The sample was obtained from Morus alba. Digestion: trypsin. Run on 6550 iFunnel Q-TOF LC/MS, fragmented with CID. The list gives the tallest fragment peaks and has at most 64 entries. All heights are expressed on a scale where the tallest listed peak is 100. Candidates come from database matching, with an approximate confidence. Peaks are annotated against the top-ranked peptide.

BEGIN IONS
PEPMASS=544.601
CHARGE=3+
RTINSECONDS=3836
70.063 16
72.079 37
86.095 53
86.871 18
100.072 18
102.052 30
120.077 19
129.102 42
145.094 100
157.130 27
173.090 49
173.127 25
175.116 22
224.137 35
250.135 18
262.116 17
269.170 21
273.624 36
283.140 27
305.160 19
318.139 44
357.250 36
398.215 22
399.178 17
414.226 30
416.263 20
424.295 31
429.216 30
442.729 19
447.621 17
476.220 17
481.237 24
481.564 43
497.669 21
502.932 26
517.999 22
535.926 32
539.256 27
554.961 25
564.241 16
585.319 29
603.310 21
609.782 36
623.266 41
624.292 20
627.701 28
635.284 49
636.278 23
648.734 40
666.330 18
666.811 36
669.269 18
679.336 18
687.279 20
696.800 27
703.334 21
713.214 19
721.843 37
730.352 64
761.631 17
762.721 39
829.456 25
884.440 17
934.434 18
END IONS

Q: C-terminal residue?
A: Arginine [R].

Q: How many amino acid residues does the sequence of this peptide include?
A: The peptide is 14 residues long.

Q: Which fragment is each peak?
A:
86.095  imm L/I
173.090  b2
175.116  y1
273.624  y4-18^2
283.140  b3-18
318.139  y5^2
398.215  internal LFH
564.241  y4
609.782  y10^2
635.284  y5
666.330  y11^2
721.843  y12-17^2
730.352  y12^2
884.440  b8
934.434  y8

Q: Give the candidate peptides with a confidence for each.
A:
1. ATQLFHDALAEMER, probability 99%

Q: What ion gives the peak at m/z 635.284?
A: It is y5 at m/z 635.284: the last 5 residues (AEMER), charge 1+.

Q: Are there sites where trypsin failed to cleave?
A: There are none.

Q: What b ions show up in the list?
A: b2 and b8.

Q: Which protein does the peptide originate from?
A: Small glutamine-rich tetratricopeptide repeat-containing protein alpha (L484_004393, W9S1X8, Morus notabilis), residues 160 to 173.